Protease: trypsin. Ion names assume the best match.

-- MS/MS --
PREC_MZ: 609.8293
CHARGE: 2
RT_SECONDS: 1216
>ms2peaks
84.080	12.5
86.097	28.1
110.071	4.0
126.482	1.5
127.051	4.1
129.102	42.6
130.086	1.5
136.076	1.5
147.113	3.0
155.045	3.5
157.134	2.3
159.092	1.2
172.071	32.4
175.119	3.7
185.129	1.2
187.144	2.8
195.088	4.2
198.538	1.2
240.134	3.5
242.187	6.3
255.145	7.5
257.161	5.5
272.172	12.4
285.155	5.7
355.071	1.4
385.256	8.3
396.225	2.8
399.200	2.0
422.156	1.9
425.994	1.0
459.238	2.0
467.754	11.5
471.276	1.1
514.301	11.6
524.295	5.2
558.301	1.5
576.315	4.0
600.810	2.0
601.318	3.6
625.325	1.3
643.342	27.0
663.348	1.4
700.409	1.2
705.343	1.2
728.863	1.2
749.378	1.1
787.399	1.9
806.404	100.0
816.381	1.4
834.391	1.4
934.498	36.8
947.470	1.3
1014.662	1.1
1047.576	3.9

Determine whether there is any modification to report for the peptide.
Nope.

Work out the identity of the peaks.
175.12 → y1
272.17 → y2
385.26 → y3
514.30 → y4
643.34 → y5
806.40 → y6
934.50 → y7
467.75 → y7++
1047.58 → y8
524.30 → y8++
172.07 → b2
285.16 → b3
576.32 → b5
834.39 → b7
255.15 → y2-NH3
625.33 → y5-H2O
459.24 → y7-NH3++
155.05 → b2-NH3
396.23 → b4-NH3
558.30 → b5-H2O
816.38 → b7-H2O
257.16 → a3
601.32 → precursor-NH3++
242.19 → int(IK)
422.16 → int(YEE)
84.08 → Imm-K-NH3
86.10 → Imm-L/I
136.08 → Imm-Y

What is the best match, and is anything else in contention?
  GNIKYEEIPR (prob. 0.99)

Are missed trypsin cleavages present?
Missed after K4; count 1.

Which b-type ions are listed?
b2, b3, b5 and b7.

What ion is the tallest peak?
Peak m/z 806.404 -> y6: the last 6 residues (YEEIPR), charge 1+.

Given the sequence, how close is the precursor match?
The calculated m/z is 609.8275, so the error is +3.0 ppm.